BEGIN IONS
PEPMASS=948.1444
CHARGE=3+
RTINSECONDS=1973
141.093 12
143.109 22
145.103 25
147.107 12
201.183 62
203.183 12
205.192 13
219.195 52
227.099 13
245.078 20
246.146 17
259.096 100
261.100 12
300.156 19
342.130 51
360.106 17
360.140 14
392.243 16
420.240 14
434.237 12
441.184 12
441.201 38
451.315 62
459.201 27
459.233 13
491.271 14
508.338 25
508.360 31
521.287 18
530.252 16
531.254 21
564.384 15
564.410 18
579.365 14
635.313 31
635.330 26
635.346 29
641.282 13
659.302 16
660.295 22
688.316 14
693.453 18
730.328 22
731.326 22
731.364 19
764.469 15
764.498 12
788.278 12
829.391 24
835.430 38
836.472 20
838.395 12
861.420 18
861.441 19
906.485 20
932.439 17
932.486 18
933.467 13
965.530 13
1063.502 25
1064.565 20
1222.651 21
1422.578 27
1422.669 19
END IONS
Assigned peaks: [(392.243, "b1"), (451.315, "y1"), (521.287, "b2"), (564.410, "y2"), (635.330, "b3"), (693.453, "y3"), (764.469, "y4"), (861.420, "b5"), (1063.502, "b7"), (1222.651, "y8"), (1422.578, "b10")]
Leading candidate: (itraq8)-SENPEAMDEDVVDDEVAEIK(itraq8)
How sure: almost certain, 99%
Other candidates: none close
Mods: an iTRAQ 8-plex tag on the N-terminus and an iTRAQ 8-plex tag on K20
Elemental formula: C105[13C]14H192N28[15N]2O47S
Theoretical neutral mass: 2841.3687 Da
Precursor mass error: +15.0 ppm
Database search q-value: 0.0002
Species: Arachis hypogaea

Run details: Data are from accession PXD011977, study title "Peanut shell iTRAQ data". In terms of species, the sample is from Arachis hypogaea. The peptides come from proteins digested with trypsin. Instrument for these spectra: TripleTOF 5600.